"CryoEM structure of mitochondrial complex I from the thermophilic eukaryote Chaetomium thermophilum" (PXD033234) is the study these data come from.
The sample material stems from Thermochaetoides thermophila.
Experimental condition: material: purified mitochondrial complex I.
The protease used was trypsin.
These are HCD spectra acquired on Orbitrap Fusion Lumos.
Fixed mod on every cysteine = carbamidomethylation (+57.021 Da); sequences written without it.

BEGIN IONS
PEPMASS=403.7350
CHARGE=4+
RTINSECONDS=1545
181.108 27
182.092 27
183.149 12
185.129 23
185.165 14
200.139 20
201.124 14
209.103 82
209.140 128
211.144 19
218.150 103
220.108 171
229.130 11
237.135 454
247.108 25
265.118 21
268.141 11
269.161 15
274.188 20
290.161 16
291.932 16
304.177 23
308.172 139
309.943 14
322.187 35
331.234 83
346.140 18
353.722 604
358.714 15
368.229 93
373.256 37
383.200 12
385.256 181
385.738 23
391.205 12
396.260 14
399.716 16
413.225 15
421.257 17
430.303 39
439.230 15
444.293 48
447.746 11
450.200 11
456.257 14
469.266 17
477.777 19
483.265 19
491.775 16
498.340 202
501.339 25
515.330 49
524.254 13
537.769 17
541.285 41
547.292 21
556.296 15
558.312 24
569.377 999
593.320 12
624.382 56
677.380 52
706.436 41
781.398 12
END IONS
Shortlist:
1. QRQQKELAEAVIAK | 0.90
Modified residues: none
Calculated monoisotopic mass: 1610.9104 Da
Mass error: +0.3 ppm
Backbone bonds with an ion: 9 of 13
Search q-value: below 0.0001
Matched peaks: 200.139 -> y2-H2O+, 201.124 -> y2-NH3+, 218.150 -> y2+, 268.141 -> b2-NH3+, 331.234 -> y3+, 391.205 -> b6-NH3++, 399.716 -> b6++, 413.225 -> b3+, 430.303 -> y4+, 447.746 -> b7-NH3++, 456.257 -> b7++, 483.265 -> b8-NH3++, 491.775 -> b8++, 501.339 -> y5+, 524.254 -> b4-NH3+, 541.285 -> b4+, 547.292 -> b9-H2O++, 556.296 -> b9++, 781.398 -> b6-NH3+